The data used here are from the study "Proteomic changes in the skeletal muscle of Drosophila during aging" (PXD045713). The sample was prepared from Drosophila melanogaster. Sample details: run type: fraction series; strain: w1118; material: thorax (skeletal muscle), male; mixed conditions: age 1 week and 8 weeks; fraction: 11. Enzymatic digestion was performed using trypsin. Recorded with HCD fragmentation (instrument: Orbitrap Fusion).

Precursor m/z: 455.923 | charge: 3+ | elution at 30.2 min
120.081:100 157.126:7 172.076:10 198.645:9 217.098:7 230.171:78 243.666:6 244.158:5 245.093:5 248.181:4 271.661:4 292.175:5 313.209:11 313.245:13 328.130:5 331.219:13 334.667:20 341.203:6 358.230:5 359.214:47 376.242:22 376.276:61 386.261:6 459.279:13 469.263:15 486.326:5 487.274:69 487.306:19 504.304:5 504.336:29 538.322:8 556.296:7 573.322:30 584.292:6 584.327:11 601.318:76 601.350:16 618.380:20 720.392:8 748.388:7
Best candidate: [TMT6plex]-EQNFNQK[TMT6plex] (confident)
PTMs: a TMT 6/10/11-plex tag on the N-terminus and a TMT 6/10/11-plex tag on K7
Chemical formula: C54[13C]8H98N14[15N]2O18
Calculated mass: 1364.7454 Da
Explained intensity: 78%
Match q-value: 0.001
Taxon: Drosophila melanogaster
Measured neutral mass: 1364.747 Da
Order taken from the database: none
Peak annotations: 376.28 -> y1, 504.34 -> y2, 618.38 -> y3, 359.21 -> b1, 487.27 -> b2, 601.32 -> b3, 748.39 -> b4, 486.33 -> y2-18, 487.31 -> y2-17, 244.16 -> y2-17(2+), 601.35 -> y3-17, 469.26 -> b2-18, 584.29 -> b3-17, 331.22 -> a1, 459.28 -> a2, 573.32 -> a3, 720.39 -> a4, 120.08 -> immonium F, 230.17 -> tag ion